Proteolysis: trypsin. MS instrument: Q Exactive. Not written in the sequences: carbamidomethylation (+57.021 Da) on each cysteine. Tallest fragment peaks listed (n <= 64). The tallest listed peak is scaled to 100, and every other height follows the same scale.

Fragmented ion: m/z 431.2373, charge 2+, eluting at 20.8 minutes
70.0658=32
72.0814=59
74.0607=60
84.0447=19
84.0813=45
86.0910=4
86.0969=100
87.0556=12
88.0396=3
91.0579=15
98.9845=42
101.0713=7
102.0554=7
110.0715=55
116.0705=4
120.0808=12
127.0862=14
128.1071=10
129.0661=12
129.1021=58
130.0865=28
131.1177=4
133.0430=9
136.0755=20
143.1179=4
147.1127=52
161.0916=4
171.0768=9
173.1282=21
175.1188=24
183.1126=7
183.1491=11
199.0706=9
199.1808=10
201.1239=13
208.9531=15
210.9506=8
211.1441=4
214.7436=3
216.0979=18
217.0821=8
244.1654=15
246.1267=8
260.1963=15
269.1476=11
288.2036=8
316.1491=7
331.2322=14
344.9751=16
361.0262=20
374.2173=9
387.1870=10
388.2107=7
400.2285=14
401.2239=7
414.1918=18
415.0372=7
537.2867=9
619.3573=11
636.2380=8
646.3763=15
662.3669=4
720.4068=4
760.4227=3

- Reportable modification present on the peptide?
  No reportable modification.

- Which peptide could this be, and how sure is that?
  1) TNSEVAIK 0.98

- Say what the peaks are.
  72.0814	Imm-V
74.0607	a1+
84.0447	Imm-E-H2O
84.0813	Imm-K-NH3
86.0969	Imm-L/I
87.0556	Imm-N
102.0554	Imm-E
129.1021	y1-H2O+
130.0865	y1-NH3+
147.1127	y1+
199.0706	b2-NH3+
216.0979	b2+
260.1963	y2+
316.1491	internal SEV
331.2322	y3+
387.1870	internal SEVA
646.3763	y6+
760.4227	y7+

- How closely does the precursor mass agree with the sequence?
  The computed m/z is 431.2374; the error is therefore -0.3 ppm.

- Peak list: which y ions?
  y1, y2, y3, y6 and y7.